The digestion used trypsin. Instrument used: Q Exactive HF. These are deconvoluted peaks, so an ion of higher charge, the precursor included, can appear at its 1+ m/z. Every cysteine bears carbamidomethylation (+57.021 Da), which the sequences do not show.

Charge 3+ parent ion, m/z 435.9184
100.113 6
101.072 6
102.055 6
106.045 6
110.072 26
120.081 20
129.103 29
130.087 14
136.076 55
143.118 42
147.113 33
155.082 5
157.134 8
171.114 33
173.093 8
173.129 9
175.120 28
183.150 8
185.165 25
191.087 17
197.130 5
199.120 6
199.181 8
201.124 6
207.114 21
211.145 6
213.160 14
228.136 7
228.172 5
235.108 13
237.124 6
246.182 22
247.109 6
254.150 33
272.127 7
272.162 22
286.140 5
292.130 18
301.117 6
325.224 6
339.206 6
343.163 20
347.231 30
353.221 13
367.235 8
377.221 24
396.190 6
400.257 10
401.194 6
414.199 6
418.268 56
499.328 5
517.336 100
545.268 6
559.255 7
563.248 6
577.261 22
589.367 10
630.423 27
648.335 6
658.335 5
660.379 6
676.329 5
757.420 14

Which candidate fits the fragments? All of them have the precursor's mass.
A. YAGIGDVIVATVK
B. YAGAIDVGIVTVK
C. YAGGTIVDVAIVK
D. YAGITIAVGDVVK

It is A, YAGIGDVIVATVK. The b and y ions that match come to 10 for A, 5 for B, 4 for C and 5 for D.

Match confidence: very strong, 99%
Peaks accounted for: 147.113 is y1, 246.182 is y2, 347.231 is y3, 418.268 is y4, 517.336 is y5, 630.423 is y6, 235.108 is b2, 292.130 is b3, 577.261 is b6, 676.329 is b7, 129.103 is y1-H2O, 130.087 is y1-NH3, 228.172 is y2-H2O, 400.257 is y4-H2O, 201.124 is y4-NH3++, 499.328 is y5-H2O, 559.255 is b6-H2O, 207.114 is a2, 648.335 is a7, 143.118 is internal GI-CO, 155.082 is internal AT-H2O, 171.114 is internal GI, 173.093 is internal AT, 185.165 is internal VI-CO, 213.160 is internal VI, 228.136 is internal GIG, 254.150 is internal VAT-H2O, 272.127 is internal GDV, 272.162 is internal VAT, 286.140 is internal IGD, 343.163 is internal GIGD, 136.076 is Imm-Y